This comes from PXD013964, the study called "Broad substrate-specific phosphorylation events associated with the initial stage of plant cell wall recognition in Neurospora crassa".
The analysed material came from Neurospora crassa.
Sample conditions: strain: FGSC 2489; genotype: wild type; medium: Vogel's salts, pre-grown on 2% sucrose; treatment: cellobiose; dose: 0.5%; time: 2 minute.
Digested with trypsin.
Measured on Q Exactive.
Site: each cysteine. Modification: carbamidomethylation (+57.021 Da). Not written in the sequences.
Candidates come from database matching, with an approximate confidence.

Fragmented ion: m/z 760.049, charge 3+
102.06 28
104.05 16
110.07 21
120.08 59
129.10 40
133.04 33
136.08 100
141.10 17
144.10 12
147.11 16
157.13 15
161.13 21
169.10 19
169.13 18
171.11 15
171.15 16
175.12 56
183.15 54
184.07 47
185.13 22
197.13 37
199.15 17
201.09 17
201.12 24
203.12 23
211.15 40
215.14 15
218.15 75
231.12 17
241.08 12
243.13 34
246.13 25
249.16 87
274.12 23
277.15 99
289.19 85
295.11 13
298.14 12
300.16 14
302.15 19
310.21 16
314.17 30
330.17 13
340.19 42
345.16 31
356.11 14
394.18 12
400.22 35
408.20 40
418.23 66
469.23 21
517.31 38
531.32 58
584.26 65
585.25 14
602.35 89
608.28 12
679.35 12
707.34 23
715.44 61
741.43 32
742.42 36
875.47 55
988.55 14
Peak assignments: nothing assigned
Putative peptide: no confident match
Measured neutral mass: 2277.125 Da